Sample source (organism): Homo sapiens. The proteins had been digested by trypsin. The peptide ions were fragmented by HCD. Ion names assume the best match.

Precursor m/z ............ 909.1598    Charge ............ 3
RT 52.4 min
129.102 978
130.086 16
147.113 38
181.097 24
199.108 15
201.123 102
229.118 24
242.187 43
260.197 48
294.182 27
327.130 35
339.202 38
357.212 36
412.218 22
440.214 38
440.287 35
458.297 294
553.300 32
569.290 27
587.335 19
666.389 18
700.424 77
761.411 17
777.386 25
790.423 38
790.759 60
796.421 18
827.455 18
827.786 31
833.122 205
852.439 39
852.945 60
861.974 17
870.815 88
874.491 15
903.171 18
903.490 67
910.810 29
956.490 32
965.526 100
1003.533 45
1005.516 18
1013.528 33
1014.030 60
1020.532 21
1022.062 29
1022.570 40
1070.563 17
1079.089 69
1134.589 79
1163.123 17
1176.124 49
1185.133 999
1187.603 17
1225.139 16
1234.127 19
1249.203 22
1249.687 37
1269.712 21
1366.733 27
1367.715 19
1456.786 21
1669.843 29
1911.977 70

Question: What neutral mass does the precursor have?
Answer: Using (m/z − 1.00728) × 3, the mass is 2724.458 Da.

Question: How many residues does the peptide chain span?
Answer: Number of residues: 24.

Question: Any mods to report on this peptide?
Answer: None to report.

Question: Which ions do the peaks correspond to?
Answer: 1185.133 -> y21++, 129.102 -> y1-H2O, 458.297 -> y4, 833.122 -> y22+++, 201.123 -> a2, 965.526 -> y17++, 870.815 -> y23+++, 1134.589 -> b20++, 700.424 -> y6, 1079.089 -> y19++, 903.490 -> p-NH3+++, 790.759 -> y21+++ M+1, 1014.030 -> b18++ M+1, 852.945 -> y15++ M+1, 1176.124 -> y21-H2O++, 260.197 -> y2, 1003.533 -> y9, 242.187 -> y2-H2O, 1022.570 -> y18++ M+1, 852.439 -> y15++, 147.113 -> y1, 440.214 -> int. PDNI, 790.423 -> y21+++, 339.202 -> b3-H2O, 357.212 -> b3, 440.287 -> y4-H2O, 327.130 -> int. PDN, 1013.528 -> b18++, 553.300 -> int. PDNIL, 1022.062 -> y18++, 569.290 -> b5, 229.118 -> b2, 181.097 -> int. PT-H2O, 587.335 -> y5, 796.421 -> b7, 1070.563 -> y19-NH3++, 861.974 -> b15++, 130.086 -> y1-NH3, 1225.139 -> b22-NH3++, 199.108 -> int. PT

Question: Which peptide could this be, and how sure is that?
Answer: {"DLKPDNILISQTRLDTSDLEPTLK": 0.99}